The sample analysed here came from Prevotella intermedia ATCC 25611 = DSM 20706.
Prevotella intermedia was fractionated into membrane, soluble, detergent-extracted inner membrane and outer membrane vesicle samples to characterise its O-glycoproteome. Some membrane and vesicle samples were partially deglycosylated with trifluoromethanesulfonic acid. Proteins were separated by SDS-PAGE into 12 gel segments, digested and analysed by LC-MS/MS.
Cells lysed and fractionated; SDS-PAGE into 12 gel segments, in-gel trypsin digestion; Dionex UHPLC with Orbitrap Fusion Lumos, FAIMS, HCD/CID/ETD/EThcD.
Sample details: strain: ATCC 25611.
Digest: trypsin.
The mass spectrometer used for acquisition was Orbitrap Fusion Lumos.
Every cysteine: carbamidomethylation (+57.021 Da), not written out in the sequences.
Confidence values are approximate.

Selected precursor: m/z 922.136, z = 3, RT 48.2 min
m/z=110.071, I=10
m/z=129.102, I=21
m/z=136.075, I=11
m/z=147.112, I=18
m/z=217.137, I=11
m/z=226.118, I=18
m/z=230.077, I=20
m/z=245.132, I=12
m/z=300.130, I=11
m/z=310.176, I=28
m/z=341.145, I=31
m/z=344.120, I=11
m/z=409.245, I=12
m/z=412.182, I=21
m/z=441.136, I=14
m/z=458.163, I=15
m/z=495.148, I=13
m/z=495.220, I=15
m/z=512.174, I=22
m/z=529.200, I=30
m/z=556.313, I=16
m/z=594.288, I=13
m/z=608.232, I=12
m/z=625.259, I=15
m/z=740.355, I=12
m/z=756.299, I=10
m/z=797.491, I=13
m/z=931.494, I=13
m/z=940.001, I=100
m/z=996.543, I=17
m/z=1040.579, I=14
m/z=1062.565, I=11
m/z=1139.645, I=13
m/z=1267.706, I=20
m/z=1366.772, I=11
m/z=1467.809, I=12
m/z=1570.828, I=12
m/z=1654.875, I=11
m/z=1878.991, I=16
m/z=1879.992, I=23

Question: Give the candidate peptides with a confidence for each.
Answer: NDNNALMIPQDATVQVQDKIFVYK (high, 99%)

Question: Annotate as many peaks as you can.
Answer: 129.102 y1-H2O+; 136.075 Imm-Y; 147.112 y1+; 217.137 LM-CO internal; 226.118 PQ internal; 230.077 b2+; 245.132 LM internal; 300.130 NNA internal; 310.176 y2+; 341.145 PQD internal; 344.120 b3+; 409.245 y3+; 412.182 PQDA internal; 441.136 b4-NH3+; 458.163 b4+; 512.174 b5-NH3+; 529.200 b5+; 556.313 y4+; 625.259 b6-NH3+; 756.299 b7-NH3+; 797.491 y6+; 931.494 y16-NH3++; 940.001 y16++; 996.543 y17++; 1040.579 y8+; 1139.645 y9+; 1267.706 y10+; 1366.772 y11+; 1467.809 y12+; 1878.991 y16+; 1879.992 y16+ 13C

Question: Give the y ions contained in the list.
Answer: y1, y2, y3, y4, y6, y8, y9, y10, y11, y12, y16 and y17.